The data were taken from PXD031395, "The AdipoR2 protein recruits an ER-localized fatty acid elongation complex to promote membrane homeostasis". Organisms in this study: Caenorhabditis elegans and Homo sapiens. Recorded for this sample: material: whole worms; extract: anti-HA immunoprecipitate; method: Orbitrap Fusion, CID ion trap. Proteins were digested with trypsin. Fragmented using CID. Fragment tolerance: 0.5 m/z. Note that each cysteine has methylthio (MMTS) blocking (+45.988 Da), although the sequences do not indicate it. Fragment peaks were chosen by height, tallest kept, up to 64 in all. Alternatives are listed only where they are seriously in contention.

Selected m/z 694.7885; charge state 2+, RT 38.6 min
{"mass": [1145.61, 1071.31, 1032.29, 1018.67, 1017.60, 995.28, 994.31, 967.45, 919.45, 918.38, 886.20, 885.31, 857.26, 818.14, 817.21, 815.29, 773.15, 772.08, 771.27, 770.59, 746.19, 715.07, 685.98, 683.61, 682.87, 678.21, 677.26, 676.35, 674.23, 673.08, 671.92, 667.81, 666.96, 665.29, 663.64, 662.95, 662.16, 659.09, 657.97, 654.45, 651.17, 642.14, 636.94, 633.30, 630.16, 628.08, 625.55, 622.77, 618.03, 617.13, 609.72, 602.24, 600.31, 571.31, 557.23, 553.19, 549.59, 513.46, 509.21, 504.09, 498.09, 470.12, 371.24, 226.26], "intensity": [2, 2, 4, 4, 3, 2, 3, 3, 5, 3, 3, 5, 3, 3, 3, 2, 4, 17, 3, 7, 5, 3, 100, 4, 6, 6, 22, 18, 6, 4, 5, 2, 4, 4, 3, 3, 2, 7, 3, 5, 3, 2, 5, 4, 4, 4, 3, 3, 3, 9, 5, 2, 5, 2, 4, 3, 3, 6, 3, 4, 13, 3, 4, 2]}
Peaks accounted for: 557.23 y4; 628.08 y5; 715.07 y6; 772.08 y7; 885.31 y8; 1071.31 y10; 504.09 b5; 617.13 b6; 674.23 b7; 685.98 precursor-H2O^2; 618.03 b6 M+1; 773.15 y7 M+1; 886.20 y8 M+1
Candidate: AVM[Oxidation]DALGSAM[Oxidation]CNK
Match confidence: 99%
Elemental formula: C53H93N15O20S4
Calculated monoisotopic mass: 1387.5604 Da
Precursor error: +1.5 ppm
Explained intensity: 42%
Backbone bonds with an ion: 6 of 12
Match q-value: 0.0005
Species: Caenorhabditis elegans